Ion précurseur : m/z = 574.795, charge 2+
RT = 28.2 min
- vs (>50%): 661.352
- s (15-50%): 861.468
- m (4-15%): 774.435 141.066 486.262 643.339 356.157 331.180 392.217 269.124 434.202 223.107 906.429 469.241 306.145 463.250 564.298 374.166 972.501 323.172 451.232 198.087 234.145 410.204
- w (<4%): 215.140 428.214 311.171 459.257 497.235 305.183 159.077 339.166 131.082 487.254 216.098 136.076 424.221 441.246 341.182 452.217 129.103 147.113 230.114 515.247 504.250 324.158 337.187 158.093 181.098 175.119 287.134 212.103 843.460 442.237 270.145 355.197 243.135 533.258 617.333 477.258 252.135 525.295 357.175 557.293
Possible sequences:
1. GTQSLPTASASK at M+1, probable
Chemical formula: C47H82N14O19; Bond coverage: 10 of 11; Measured neutral mass: 1147.575 Da (M+1 peak)
Marked peaks:
y1-H2O 129.103
a2 131.082
b2-H2O 141.066
y1 147.113
b2 159.077
internal-QS-H2O 198.087
internal-TQ-H2O 212.103
internal-QS 216.098
internal-TQ 230.114
y2 234.145
internal-PTA-H2O 252.135
b3-H2O 269.124
internal-PTA 270.145
b3 287.134
y3 305.183
y7++ 331.180
b4-H2O 356.157
internal-PTAS 357.175
b4 374.166
y4 392.217
internal-PTASA 428.214
a5 459.257
y5 463.250
b5-H2O 469.241
y10-H2O++ 486.262
b5 487.254
internal-PTASAS 515.247
y6 564.298
y7-H2O 643.339
y7 661.352
y8 774.435
y9-H2O 843.460
y9 861.468
y10-NH3 972.501

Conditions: Source organism: Homo sapiens. Digest: trypsin. Frag. method: HCD.